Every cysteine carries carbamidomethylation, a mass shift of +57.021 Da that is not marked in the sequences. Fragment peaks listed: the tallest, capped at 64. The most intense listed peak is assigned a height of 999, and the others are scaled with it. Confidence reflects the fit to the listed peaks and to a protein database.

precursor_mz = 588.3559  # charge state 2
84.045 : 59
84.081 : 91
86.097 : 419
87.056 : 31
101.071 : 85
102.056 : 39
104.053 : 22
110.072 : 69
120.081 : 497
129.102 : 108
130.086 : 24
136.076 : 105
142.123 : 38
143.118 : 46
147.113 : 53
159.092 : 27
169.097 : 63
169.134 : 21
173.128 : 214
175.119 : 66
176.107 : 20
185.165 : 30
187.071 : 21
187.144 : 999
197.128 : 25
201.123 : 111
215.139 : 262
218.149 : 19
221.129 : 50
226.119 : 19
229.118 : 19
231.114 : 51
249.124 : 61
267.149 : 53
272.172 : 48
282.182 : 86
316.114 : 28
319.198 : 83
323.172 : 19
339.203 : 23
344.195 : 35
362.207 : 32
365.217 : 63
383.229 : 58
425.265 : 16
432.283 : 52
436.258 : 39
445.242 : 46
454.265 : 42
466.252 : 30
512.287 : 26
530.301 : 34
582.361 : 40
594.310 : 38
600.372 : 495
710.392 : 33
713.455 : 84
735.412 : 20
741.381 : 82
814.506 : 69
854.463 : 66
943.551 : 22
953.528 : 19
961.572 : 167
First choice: TIFTIPALTAK
Conf.: confident, 99%
Molecular formula: C56H94N12O15; Calculated mass: 1174.6962 Da; Precursor mass error: +0.9 ppm; Source protein: Luciferin 4-monooxygenase (DPMN_095851, A0A9D4L8N8); Observed mass: 1174.697 Da
Annotated peaks:
ion	m/z
a2	187.144
imm(F)	120.081
y6	600.372
imm(L/I)	86.097
b2	215.139
y9	961.572
y2-17	201.123
y1-18	129.102
imm(K-17)	84.081
int(IPA)	282.182
y7	713.455
y3	319.198
y8	814.506
int(PA)	169.097
int(FT)	249.124
int(TIPA)	383.229
y1	147.113
y4	432.283
int(FT-18)	231.114
int(FT-28)	221.129
b4-18	445.242
int(PALTA)	454.265
y6-18	582.361
b3-18	344.195
b3	362.207
b2-18	197.128
y1-17	130.086
y2	218.149

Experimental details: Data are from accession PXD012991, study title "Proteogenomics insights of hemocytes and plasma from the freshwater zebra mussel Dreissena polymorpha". Biological source: Dreissena polymorpha. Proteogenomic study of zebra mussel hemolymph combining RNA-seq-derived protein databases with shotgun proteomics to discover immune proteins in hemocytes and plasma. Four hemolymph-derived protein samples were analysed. Digested with trypsin. The mass spectrometer used for acquisition was Q Exactive.